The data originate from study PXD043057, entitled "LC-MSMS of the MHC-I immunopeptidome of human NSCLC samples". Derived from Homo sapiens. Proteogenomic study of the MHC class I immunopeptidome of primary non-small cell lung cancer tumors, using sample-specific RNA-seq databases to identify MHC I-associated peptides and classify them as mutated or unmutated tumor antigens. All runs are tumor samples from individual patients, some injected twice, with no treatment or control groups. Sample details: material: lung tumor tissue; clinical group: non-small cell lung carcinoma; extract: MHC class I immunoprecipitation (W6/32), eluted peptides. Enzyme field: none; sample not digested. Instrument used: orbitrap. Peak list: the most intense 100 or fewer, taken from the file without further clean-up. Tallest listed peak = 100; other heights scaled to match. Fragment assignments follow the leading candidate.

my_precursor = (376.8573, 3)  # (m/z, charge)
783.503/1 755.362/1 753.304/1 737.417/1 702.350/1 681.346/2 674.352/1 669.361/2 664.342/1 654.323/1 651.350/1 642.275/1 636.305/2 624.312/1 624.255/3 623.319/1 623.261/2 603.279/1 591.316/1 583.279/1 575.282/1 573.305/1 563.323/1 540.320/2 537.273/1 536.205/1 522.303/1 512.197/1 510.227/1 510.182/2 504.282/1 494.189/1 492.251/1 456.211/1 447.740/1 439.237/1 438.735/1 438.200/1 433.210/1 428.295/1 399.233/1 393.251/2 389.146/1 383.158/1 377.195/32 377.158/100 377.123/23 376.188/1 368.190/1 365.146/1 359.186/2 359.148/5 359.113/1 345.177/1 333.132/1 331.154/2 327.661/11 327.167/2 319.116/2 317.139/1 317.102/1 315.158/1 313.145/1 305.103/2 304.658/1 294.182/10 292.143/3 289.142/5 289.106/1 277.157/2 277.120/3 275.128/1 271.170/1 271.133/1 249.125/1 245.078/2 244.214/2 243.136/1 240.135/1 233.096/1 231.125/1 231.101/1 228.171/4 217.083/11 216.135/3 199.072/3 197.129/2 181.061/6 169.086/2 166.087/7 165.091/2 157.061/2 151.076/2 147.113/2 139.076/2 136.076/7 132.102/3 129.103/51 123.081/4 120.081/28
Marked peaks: 166.087 is y1, 294.182 is y2, 393.251 is y3, 197.129 is y3^2, 540.320 is y4, 669.361 is y5, 399.233 is y6^2, 245.078 is b2, 277.157 is y2-NH3, 651.350 is y5-H2O, 217.083 is a2, 327.167 is ESK-H2O internal, 345.177 is ESK internal, 376.188 is EFV internal, 492.251 is SKEF internal, 504.282 is KEFV internal, 120.081 is immonium F
First choice: DESKEFVKF 99%
PTMs: none
Theoretical neutral mass: 1127.5499 Da
Share of listed intensity explained: 18%
Bond coverage: 7 of 8
Protein match: Pericentriolar material 1 protein (PCM1, Q15154)
Position in protein: 1636-1644
Order not fixed by the main ion series: D1-E2